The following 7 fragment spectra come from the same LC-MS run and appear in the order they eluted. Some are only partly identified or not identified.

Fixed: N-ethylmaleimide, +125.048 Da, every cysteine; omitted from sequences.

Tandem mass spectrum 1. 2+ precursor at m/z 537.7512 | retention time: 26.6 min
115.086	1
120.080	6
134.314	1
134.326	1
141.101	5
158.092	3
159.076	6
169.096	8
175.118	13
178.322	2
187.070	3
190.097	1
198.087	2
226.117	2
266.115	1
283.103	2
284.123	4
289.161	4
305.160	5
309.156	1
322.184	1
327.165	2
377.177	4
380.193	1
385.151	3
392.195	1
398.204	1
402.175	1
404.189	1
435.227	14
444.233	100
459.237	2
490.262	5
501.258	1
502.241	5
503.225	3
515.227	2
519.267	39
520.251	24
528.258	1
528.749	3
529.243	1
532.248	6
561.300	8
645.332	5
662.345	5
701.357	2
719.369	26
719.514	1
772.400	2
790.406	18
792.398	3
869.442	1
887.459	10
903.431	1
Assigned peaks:
m/z 175.118: y1 +R
m/z 289.161: y2 +N
m/z 404.189: y3 +D
m/z 532.248: y4 +Q
m/z 645.332: y5 +I
m/z 792.398: y6 +F
m/z 283.103: b3 +GN[-17.0265]Q
m/z 158.092: y1-NH3
m/z 515.227: y4-NH3
m/z 903.431: y7-NH3
m/z 528.749: precursor-H2O++
m/z 529.243: precursor-NH3++
m/z 120.080: F immonium
Candidate sequences: {"GN[-17.0265]QFIQDNR": "25%", "GNQ[-17.0265]FIQDNR": "15%"}

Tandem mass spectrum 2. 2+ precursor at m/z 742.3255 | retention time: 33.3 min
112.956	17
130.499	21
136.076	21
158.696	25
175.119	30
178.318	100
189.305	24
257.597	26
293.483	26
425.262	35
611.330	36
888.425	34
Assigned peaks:
m/z 175.119: y1 +R
m/z 425.262: y3 +LH
m/z 611.330: y5 +AD
m/z 888.425: y7 +NY
m/z 136.076: Y immonium
Candidate sequences: {"DTYSENYADLHR": "85%"}

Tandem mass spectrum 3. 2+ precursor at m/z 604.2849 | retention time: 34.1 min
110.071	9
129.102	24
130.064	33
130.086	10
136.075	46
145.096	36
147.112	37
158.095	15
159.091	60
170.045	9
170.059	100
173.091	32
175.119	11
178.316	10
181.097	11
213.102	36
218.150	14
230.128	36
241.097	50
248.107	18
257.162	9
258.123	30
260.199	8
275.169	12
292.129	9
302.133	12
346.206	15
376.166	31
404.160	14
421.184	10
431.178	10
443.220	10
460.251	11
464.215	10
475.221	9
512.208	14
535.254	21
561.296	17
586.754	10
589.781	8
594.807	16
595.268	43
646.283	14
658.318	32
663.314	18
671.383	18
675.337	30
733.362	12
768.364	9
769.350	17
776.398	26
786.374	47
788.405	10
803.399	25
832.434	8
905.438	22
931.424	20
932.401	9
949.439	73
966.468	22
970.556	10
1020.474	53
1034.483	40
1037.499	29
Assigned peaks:
m/z 147.112: y1 +K
m/z 218.150: y2 +A
m/z 464.215: y4 +MD
m/z 535.254: y5 +A
m/z 663.314: y6 +Q
m/z 776.398: y7 +L
m/z 905.438: y8 +E
m/z 1034.483: y9 +E
m/z 173.091: b2 +TA
m/z 302.133: b3 +E
m/z 431.178: b4 +E
m/z 129.102: y1-H2O
m/z 130.086: y1-NH3
m/z 646.283: y6-NH3
m/z 145.096: a2
m/z 595.268: precursor-NH3++
Candidate sequences: {"TAEELQAMDAK isolated at M+1": "90%"}

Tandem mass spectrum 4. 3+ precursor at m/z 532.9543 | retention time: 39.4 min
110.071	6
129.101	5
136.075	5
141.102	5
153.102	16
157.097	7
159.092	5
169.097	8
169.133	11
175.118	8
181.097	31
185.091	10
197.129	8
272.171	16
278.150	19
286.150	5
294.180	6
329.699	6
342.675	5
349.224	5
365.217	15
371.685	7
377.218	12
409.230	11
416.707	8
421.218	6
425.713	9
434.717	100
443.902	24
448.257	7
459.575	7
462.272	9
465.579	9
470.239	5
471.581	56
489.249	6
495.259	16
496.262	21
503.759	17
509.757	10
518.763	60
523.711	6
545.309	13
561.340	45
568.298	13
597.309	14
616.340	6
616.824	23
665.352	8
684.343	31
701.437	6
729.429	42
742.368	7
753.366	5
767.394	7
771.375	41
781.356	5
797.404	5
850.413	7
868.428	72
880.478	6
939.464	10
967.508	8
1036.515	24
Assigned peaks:
m/z 175.118: y1 +R
m/z 272.171: y2 +P
m/z 409.230: y3 +H
m/z 496.262: y4 +S
m/z 597.309: y5 +T
m/z 684.343: y6 +S
m/z 342.675: y6++
m/z 771.375: y7 +S
m/z 868.428: y8 +P
m/z 434.717: y8++
m/z 939.464: y9 +A
m/z 470.239: y9++
m/z 1036.515: y10 +P
m/z 518.763: y10++
m/z 568.298: y11++ +V
m/z 616.824: y12++ +P
m/z 665.352: y13++ +P
m/z 443.902: y13+++
m/z 471.581: y14+++ +T[-18.0106]
m/z 495.259: y15+++ +A
m/z 365.217: b4
m/z 462.272: b5 +P
m/z 561.340: b6 +V
m/z 729.429: b8 +PA
m/z 753.366: y7-H2O
m/z 850.413: y8-H2O
m/z 425.713: y8-H2O++
m/z 509.757: y10-H2O++
m/z 701.437: a8
m/z 141.102: PA-CO internal
m/z 153.102: T[-18.0106]P-CO internal
m/z 157.097: PS-CO internal
m/z 169.097: PA internal
m/z 169.133: PV-CO internal
m/z 181.097: T[-18.0106]P internal
m/z 185.091: PS internal
m/z 197.129: PV internal
m/z 278.150: T[-18.0106]PP internal
m/z 294.180: PPV internal
m/z 377.218: T[-18.0106]PPV internal
m/z 110.071: H immonium
Candidate sequences: {"LAT[-18.0106]PPVPAPSSTSHPR": "85%"}

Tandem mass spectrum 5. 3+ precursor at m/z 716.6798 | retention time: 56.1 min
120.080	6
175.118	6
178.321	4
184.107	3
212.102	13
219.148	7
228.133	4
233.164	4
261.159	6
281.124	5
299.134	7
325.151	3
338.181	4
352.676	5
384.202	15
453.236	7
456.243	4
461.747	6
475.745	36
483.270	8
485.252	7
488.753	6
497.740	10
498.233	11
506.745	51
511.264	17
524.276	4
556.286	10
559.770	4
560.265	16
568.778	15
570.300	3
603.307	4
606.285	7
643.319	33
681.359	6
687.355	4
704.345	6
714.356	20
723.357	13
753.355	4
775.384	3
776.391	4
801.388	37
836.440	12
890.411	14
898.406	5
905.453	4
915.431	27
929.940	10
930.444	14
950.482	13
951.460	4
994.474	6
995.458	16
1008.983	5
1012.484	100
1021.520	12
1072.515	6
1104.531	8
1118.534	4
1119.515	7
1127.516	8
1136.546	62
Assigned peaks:
m/z 175.118: y1 +R
m/z 338.181: y2 +Y
m/z 485.252: y3 +F
m/z 556.286: y4 +A
m/z 643.319: y5 +S
m/z 714.356: y6 +A
m/z 801.388: y7 +S
m/z 915.431: y8 +N
m/z 1012.484: y9 +P
m/z 506.745: y9++
m/z 1127.516: y10 +D
m/z 384.202: b3 +FVH
m/z 483.270: b4 +V
m/z 570.300: b5 +S
m/z 723.357: b6 +H[+15.9949]
m/z 836.440: b7 +L
m/z 950.482: b8 +N
m/z 475.745: b8++
m/z 1021.520: b9 +A
m/z 511.264: b9++
m/z 1136.546: b10 +D
m/z 568.778: b10++
m/z 753.355: b14++
m/z 898.406: y8-NH3
m/z 994.474: y9-H2O
m/z 995.458: y9-NH3
m/z 497.740: y9-H2O++
m/z 498.233: y9-NH3++
m/z 1118.534: b10-H2O
m/z 1119.515: b10-NH3
m/z 559.770: b10-H2O++
m/z 560.265: b10-NH3++
m/z 219.148: a2
m/z 184.107: PN-CO internal
m/z 212.102: PN internal
m/z 228.133: LN internal
m/z 281.124: PNS-H2O internal
m/z 299.134: PNS internal
m/z 120.080: F immonium
Candidate sequences: {"FVHVSH[+15.9949]LNADPNSASAFYR": "90%"}

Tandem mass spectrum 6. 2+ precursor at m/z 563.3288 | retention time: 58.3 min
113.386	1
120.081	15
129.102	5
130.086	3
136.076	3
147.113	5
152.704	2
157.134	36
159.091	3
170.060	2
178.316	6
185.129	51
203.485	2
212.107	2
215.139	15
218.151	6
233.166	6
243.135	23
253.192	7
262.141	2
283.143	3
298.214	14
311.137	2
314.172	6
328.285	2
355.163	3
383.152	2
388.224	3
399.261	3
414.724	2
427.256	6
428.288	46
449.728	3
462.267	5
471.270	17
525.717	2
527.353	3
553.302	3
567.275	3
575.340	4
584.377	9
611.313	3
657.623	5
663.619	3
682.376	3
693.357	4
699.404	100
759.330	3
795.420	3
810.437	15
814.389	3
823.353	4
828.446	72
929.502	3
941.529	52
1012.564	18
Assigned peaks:
m/z 147.113: y1 +K
m/z 218.151: y2 +A
m/z 428.288: y4 +PL
m/z 527.353: y5 +V
m/z 584.377: y6 +G
m/z 699.404: y7 +N[+0.9840]
m/z 828.446: y8 +E
m/z 414.724: y8++
m/z 941.529: y9 +L
m/z 471.270: y9++
m/z 1012.564: y10 +A
m/z 185.129: b2 +LA
m/z 298.214: b3 +L
m/z 427.256: b4 +E
m/z 795.420: b8
m/z 129.102: y1-H2O
m/z 130.086: y1-NH3
m/z 682.376: y7-NH3
m/z 810.437: y8-H2O
m/z 462.267: y9-H2O++
m/z 157.134: a2
m/z 399.261: a4
m/z 215.139: LE-CO internal
m/z 243.135: LE internal
m/z 314.172: ALE internal
Candidate sequences: {"LALEN[+0.9840]GVPLAK": "99%"}

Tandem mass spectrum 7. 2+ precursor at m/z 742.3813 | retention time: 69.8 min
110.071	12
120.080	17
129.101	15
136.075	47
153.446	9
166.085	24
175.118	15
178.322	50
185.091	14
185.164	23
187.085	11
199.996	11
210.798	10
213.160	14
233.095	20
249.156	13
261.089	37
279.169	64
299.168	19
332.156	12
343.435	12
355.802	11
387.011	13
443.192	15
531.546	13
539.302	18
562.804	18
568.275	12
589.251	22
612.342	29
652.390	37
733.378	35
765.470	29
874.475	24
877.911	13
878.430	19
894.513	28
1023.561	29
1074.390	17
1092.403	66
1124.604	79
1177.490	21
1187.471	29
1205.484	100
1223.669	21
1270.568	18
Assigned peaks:
m/z 175.118: y1 +R
m/z 539.302: y4 +NLH
m/z 652.390: y5 +L
m/z 765.470: y6 +L
m/z 894.513: y7 +E
m/z 1023.561: y8 +E
m/z 1124.604: y9 +T
m/z 562.804: y9++
m/z 1223.669: y10 +V
m/z 612.342: y10++
m/z 261.089: b2 +EM
m/z 443.192: b4-H2O
m/z 233.095: a2
m/z 733.378: precursor-H2O++
m/z 110.071: H immonium
Candidate sequences: {"EMVTEELLNLHR": "99%"}

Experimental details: The study covers Yarrowia lipolytica and Rhodotorula toruloides. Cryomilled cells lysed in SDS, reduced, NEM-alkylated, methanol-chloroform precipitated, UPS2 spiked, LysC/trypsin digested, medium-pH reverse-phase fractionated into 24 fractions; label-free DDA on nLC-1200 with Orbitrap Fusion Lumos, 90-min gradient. Proteolytic enzyme: trypsin. Frag. method: HCD.